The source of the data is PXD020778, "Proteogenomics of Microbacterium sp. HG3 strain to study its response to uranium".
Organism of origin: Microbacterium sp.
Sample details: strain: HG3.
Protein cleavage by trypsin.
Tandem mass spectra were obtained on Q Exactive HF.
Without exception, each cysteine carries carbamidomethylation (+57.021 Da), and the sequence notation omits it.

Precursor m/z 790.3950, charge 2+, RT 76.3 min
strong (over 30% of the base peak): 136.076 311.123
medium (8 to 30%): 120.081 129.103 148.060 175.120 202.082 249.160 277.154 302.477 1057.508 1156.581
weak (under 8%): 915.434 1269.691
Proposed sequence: SNIDDEKIAAVLYE
ID confidence: fairly high
Modified residues: none | Calculated monoisotopic mass: 1578.7777 Da | Error: -1.4 ppm | Explained intensity: 82% | Bonds covered: 6 of 13 | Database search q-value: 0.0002 | Order taken from the database: S1-N2, I3-I8
Fragment matches:
| m/z | ion |
|---|---|
| 136.076 | immonium Y |
| 148.060 | y1+ |
| 202.082 | b2+ |
| 249.160 | internal LY-CO |
| 277.154 | internal LY |
| 311.123 | y2+ |
| 915.434 | b8+ |
| 1057.508 | b10+ |
| 1156.581 | b11+ |